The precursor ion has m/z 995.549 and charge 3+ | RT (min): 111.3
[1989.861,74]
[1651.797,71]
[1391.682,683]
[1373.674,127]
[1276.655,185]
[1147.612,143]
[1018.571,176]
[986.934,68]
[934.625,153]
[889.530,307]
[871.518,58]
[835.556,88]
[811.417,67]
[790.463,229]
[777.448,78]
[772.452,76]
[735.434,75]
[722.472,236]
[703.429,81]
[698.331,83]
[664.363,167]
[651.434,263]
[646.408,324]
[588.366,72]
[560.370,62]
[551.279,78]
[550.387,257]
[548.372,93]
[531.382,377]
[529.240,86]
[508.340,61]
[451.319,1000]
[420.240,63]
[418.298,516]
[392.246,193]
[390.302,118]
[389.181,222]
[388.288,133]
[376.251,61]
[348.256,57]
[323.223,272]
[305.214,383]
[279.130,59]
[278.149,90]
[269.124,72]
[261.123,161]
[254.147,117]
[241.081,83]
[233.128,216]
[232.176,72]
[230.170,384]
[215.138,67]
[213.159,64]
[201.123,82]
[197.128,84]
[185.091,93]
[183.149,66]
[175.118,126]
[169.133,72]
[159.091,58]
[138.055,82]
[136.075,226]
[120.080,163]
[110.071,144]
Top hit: (+304.21)-LIN(+0.98)GSVEEEDPYQGTIVLATVK(+304.21) (confidence 0.99)
PTMs: a TMTpro tag on the N-terminus, deamidation on N3 and a TMTpro tag on K22 | Formula: C121[13C]14H220N26[15N]4O44 | Calculated mass: 2983.6251 Da | Cleavages seen: 17 of 21 | Source protein: Methionine synthase (Mtr, A6H5Y3) | Protein's organism: Mus musculus | Neutral mass: 2983.625 Da
Peak annotations: 451.319 y1; 1391.682 b10; 418.298 b1; 305.214 intact tag; 531.382 b2; 646.408 b3; 889.530 b6; 651.434 y3; 550.387 y2; 722.472 y4; 790.463 b5; 136.075 imm Y; 389.181 internal PYQ; 233.128 internal PY-CO; 1276.655 b9; 1018.571 b7; 261.123 internal PY; 934.625 y6; 1147.612 b8; 1373.674 b10-H2O; 390.302 a1; 835.556 y5; 197.128 internal TI-H2O; 201.123 internal TV; 703.429 b4; 772.452 b5-H2O; 1651.797 b12; 215.138 internal TI; 213.159 internal IV; 871.518 b6-H2O

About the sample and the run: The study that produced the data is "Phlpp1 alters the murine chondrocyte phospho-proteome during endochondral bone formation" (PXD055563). Biological source: Mus musculus. The sample: material: chondrocytes; extract: total protein (unenriched); fraction: 01. Protease: trypsin. The instrument used was Orbitrap Fusion Lumos.